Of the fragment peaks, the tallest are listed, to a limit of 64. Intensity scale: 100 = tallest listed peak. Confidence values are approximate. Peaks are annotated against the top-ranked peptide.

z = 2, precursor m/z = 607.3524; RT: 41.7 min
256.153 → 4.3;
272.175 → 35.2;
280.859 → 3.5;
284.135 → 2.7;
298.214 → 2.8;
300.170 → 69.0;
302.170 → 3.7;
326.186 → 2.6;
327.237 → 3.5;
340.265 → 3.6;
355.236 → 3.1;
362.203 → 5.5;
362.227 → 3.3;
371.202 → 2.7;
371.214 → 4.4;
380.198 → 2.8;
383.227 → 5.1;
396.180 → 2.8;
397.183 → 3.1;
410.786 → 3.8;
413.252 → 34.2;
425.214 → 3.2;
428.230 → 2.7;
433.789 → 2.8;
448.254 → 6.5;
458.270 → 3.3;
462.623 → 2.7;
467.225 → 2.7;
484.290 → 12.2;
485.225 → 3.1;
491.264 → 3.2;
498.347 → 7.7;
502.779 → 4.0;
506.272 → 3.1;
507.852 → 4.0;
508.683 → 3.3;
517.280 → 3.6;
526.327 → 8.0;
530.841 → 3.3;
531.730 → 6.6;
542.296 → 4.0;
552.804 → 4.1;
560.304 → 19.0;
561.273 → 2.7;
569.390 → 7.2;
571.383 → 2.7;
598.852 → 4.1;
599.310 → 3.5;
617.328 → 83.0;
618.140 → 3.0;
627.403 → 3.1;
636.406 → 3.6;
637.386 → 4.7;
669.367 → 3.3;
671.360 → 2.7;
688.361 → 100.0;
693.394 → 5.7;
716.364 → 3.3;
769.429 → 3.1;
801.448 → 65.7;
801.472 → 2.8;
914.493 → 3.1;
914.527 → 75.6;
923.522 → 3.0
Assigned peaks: 362.203 [y4], 560.304 [y6], 617.328 [y7], 688.361 [y8], 801.448 [y9], 914.527 [y10], 300.170 [b2], 413.252 [b3], 923.522 [b9], 542.296 [y6-H2O], 599.310 [y7-H2O], 272.175 [a2], 298.214 [internal LIA], 355.236 [internal LIAG], 484.290 [internal WLIA]
Best match: IWLIAGPTASGK (99%)
PTMs: none | Calculated monoisotopic mass: 1212.6867 Da | Matched intensity: 74% | Bond coverage: 7 of 11 | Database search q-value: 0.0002 | Protein: tRNA dimethylallyltransferase (miaA, B8GXU1) | Residues: 11-22 | Protein's organism: Caulobacter vibrioides

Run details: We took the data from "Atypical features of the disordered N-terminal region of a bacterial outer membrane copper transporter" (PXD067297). This one is from Caulobacter vibrioides NA1000. Experimental condition: strain: NA1000; medium: PYE. The proteins had been digested by trypsin. Instrument of acquisition: timsTOF Pro.